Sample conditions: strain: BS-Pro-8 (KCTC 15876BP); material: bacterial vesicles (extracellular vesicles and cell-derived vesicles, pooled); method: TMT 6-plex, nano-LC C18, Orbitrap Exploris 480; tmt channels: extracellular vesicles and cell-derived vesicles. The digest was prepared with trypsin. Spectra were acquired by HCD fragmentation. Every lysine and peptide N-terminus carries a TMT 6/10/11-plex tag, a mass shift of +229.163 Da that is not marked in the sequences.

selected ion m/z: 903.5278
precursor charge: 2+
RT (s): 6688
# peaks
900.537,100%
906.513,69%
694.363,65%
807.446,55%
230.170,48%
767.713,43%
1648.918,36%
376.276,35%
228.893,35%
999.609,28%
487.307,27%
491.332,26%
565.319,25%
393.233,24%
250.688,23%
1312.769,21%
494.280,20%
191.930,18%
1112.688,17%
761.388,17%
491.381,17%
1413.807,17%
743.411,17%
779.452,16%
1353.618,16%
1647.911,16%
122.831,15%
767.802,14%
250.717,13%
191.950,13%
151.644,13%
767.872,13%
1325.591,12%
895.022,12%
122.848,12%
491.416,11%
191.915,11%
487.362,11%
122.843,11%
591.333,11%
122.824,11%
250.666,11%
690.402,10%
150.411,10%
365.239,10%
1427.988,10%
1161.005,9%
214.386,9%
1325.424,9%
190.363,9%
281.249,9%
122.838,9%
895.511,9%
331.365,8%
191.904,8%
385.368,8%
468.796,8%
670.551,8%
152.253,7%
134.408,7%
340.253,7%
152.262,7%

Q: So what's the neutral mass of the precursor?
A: Taking the proton mass 1.00728 off the m/z and then multiplying by 2 gives 1805.041 Da.

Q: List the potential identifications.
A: YTAEIVPLNAEK, near certain, 99%

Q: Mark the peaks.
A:
m/z 230.170: whole tag
m/z 365.239: a1
m/z 376.276: y1
m/z 393.233: b1
m/z 487.307: y2-18
m/z 494.280: b2
m/z 565.319: b3
m/z 690.402: y4
m/z 694.363: b4
m/z 779.452: a5
m/z 807.446: b5
m/z 900.537: y6
m/z 906.513: b6
m/z 999.609: y7
m/z 1112.688: y8
m/z 1312.769: y10
m/z 1413.807: y11

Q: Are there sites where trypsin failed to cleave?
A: None.

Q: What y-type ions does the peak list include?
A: y1, y4, y6, y7, y8, y10 and y11.

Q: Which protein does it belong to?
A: Uncharacterized protein (BWR10_11370, A0A873ZIN2), residues 5 to 16; it is shared, with other genes numbering 1.

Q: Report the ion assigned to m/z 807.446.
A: The peak at m/z 807.446 is assigned to b5, which represents the first 5 residues (YTAEI), charge 1+.